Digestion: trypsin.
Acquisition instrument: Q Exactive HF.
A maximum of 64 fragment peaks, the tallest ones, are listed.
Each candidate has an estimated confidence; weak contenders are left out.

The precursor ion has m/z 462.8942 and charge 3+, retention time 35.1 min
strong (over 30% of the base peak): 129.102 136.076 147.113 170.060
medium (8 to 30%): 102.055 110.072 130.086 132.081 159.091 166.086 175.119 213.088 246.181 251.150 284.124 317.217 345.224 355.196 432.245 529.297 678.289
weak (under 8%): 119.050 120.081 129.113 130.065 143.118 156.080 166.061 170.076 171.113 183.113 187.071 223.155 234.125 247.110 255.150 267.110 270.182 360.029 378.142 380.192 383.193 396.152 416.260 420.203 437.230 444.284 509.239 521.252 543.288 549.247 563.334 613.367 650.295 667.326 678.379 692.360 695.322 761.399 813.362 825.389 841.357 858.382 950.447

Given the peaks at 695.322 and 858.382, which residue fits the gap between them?
Measured gap 163.060 versus residue mass 163.063: a match to tyrosine (Y).

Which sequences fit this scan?
WLHEEYPDAVK - 99%

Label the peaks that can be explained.
147.113 (y1); 246.181 (y2); 317.217 (y3); 432.245 (y4); 529.297 (y5); 692.360 (y6); 950.447 (y8); 437.230 (b3); 695.322 (b5); 858.382 (b6); 129.102 (y1-H2O); 130.086 (y1-NH3); 143.118 (int. AV-CO); 171.113 (int. AV); 187.071 (int. DA); 213.088 (int. PD); 223.155 (int. LH-CO); 251.150 (int. LH); 267.110 (int. HE); 284.124 (int. PDA); 378.142 (int. HEE-H2O); 380.192 (int. LHE); 383.193 (int. PDAV); 396.152 (int. HEE); 509.239 (int. LHEE); 102.055 (immonium E); 110.072 (immonium H); 136.076 (immonium Y); 159.091 (immonium W)

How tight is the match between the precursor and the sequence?
theoretical_mz=462.8945; error=-0.6 ppm.

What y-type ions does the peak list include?
y1, y2, y3, y4, y5, y6 and y8.